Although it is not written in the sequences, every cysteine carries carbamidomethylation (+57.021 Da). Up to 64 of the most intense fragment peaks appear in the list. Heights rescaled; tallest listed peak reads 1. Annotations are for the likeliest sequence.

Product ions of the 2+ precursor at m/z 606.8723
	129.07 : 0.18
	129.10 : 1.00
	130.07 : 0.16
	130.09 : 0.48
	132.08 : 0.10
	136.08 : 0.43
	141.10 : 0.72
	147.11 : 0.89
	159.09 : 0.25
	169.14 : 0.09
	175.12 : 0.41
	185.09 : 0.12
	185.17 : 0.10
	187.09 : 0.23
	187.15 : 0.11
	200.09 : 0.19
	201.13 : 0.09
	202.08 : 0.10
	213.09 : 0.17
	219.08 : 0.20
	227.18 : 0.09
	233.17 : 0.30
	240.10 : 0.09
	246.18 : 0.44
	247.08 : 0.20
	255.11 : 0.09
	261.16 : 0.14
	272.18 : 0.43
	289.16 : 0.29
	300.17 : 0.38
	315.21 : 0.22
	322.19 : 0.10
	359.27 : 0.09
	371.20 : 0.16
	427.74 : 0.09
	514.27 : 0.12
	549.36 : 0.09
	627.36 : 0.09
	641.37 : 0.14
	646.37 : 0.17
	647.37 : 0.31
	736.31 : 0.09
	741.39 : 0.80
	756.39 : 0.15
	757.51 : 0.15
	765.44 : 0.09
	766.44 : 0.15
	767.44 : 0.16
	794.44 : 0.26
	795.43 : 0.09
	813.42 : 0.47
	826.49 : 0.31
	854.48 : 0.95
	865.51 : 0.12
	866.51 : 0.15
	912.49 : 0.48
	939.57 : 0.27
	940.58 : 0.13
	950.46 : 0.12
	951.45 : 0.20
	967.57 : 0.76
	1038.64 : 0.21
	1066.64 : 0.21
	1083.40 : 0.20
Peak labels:
ion	m/z
y1-H2O	129.10
b7	854.48
y1	147.11
b6	741.39
b8	967.57
y1-NH3	130.09
y2	246.18
a7	826.49
a8	939.57
b9	1066.64
a9	1038.64
b6^2+	371.20
b4	514.27
y3	359.27
b7^2+	427.74
b5	627.36
y9^2+	549.36
b2-NH3	255.11
Best hit: DRLEINLLVK (0.99)
Formula: C54H97N15O16 | Monoisotopic mass: 1211.7238 Da | Residues whose order the peaks leave open: R2-E4

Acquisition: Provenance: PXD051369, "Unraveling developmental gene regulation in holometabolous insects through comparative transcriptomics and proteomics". This one is from Bombyx mori. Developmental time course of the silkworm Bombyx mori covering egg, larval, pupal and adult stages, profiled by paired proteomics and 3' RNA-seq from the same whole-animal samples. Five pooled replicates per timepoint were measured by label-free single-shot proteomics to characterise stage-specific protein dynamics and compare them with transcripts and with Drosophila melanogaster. Experimental condition: material: whole animal; time: egg, freshly laid (white); stage: egg. Proteolysis: trypsin. MS instrument: Orbitrap Exploris 480 | fragmentation: HCD.